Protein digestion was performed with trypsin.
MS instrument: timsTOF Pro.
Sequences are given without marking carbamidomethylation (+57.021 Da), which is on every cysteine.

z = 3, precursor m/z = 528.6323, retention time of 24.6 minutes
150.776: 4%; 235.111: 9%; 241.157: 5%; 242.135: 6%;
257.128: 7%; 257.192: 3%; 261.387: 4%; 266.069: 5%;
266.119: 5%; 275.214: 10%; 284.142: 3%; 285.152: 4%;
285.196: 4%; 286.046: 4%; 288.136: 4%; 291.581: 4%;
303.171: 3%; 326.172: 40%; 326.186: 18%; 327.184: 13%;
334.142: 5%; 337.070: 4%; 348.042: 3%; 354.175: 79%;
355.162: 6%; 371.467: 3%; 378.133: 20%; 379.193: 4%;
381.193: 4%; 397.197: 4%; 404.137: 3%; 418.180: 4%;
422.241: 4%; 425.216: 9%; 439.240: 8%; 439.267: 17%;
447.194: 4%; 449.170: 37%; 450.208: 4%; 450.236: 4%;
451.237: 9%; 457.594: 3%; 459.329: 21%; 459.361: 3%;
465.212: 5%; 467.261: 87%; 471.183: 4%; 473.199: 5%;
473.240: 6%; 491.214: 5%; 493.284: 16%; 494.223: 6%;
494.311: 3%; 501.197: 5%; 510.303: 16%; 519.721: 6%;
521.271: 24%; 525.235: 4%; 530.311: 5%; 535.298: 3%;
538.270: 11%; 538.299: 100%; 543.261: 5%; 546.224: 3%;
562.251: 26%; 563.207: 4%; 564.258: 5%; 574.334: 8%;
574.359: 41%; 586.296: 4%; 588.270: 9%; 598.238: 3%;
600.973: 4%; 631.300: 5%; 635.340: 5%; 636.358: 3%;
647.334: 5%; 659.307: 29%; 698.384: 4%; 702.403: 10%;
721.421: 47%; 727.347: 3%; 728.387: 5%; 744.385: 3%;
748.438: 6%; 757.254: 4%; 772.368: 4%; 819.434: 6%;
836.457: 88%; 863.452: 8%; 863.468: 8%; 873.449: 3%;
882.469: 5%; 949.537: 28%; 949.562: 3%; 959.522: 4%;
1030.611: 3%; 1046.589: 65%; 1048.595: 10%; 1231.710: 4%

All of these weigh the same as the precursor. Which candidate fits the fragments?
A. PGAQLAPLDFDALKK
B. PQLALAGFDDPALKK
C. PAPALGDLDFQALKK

Answer: A (PGAQLAPLDFDALKK). Count the b and y ions that match: 12 for A, 2 for B and 1 for C.

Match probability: 0.99
Assigned peaks: internal-PLD = 326.172 | internal-FDA = 334.142 | b4 = 354.175 | internal-DFD = 378.133 | a5 = 439.267 | internal-DFDA = 449.170 | b5-NH3 = 450.236 | y4 = 459.329 | b5 = 467.261 | internal-PLDF = 473.240 | internal-LDFD = 491.214 | a6 = 510.303 | b6-NH3 = 521.271 | b6 = 538.299 | y5 = 574.359 | internal-PLDFD = 588.270 | b7 = 635.340 | internal-PLDFDA = 659.307 | y6 = 721.421 | b8 = 748.438 | y7-NH3 = 819.434 | y7 = 836.457 | b9 = 863.468 | y8 = 949.537 | y9 = 1046.589